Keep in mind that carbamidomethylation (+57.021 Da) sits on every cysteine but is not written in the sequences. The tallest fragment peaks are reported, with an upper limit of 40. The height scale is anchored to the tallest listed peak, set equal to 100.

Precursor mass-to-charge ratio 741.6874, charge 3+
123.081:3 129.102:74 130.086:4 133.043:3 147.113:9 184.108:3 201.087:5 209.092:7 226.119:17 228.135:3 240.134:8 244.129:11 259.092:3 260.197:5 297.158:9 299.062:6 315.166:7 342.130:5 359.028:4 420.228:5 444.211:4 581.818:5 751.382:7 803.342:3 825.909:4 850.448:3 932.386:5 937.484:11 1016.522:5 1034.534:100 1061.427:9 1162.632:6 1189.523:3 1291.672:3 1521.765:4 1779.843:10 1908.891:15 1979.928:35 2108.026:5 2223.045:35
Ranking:
1) DKAEEETEEKPSVW[Dioxidation]LCLK - 90%
Chemical formula: C95H151N23O36S
Precursor mass error: -0.4 ppm
From protein: Ubiquitin carboxyl-terminal hydrolase 16 (USP16, Q9Y5T5)
Protein's organism: Homo sapiens
Neutral mass: 2222.040 Da
Order not fixed by the main ion series: W14-L15
Interpreted peaks:
123.081 3 ?
129.102 74 y_1-H2O
130.086 4 y_1-NH3
133.043 3 imm(C(cam))
147.113 9 y_1
184.108 3 ?
201.087 5 int(AE)
209.092 7 ?
226.119 17 b_2-H2O
228.135 3 ?
240.134 8 ?
244.129 11 b_2
259.092 3 int(EE)
260.197 5 y_2
297.158 9 b_3-H2O
299.062 6 ?
315.166 7 b_3
342.130 5 ?
359.028 4 ?
420.228 5 y_3
444.211 4 b_4
581.818 5 y_9 2+
751.382 7 y_5
803.342 3 b_7
825.909 4 y_13 2+
850.448 3 y_6
932.386 5 b_8
937.484 11 y_7
1016.522 5 y_8-H2O
1034.534 100 y_8
1061.427 9 b_9
1162.632 6 y_9
1189.523 3 b_10
1291.672 3 y_10
1521.765 4 y_12
1779.843 10 y_14
1908.891 15 y_15
1979.928 35 y_16
2108.026 5 y_17
2223.045 35 p

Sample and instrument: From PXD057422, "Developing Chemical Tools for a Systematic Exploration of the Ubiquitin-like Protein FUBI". Organism of origin: Homo sapiens. Conditions of this sample: strain: HEK293T; material: cell lysate pulldown; extract: neutravidin affinity pulldown. The digest was prepared with trypsin. Instrument for these spectra: Orbitrap Exploris 480. These are deconvoluted peaks, so an ion of higher charge, the precursor included, can appear at its 1+ m/z.